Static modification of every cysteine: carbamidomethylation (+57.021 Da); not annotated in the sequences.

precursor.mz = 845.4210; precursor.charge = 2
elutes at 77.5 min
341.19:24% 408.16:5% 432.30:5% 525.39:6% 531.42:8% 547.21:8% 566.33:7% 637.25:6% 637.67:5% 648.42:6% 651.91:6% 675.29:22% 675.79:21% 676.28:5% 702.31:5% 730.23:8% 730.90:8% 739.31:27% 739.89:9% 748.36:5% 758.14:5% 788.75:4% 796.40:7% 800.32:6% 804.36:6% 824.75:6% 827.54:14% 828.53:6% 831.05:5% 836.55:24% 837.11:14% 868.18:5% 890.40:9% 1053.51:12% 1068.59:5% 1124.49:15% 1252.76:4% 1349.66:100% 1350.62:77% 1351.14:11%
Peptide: IVQPGAAYETLDEAGR
Estimated confidence: 0.99
Close rivals: none
Elemental formula: C73H116N20O26
Error: -5.6 ppm
Cleavages seen: 7 of 15
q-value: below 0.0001
Protein: Uncharacterized protein (AB1Y20_002718, A0AB34JA53)
Species: Prymnesium parvum
Measured neutral mass: 1688.827 Da
Marked peaks: y13 (1349.66), y13 isotope (1350.62), y14^2+ (739.31), b3 (341.19), precursor-H2O^2+ (836.55), y13^2+ (675.29), y10 (1124.49), y9 (1053.51), y8 (890.40), y5 (547.21), b6 (566.33), b7 (637.25), b8 (800.32), y4 (432.30)

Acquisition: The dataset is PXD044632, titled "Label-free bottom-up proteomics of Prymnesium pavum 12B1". Material from Prymnesium parvum was analysed. Bottom-up label-free proteomics of the haptophyte alga Prymnesium parvum strain 12B1, aimed at finding tryptic peptides that confirm expression of the putative giant PKZILLA polyketide synthase proteins. One cell pellet was digested and injected three times as technical replicates. Sample conditions: strain: 12B1; material: lyophilized cell pellet; extract: tryptic peptides (urea/SDS lysate). Proteins were proteolysed with trypsin. Fragmentation was carried out by CID, with Orbitrap Fusion as the instrument. Fragment tolerance: 0.5 m/z.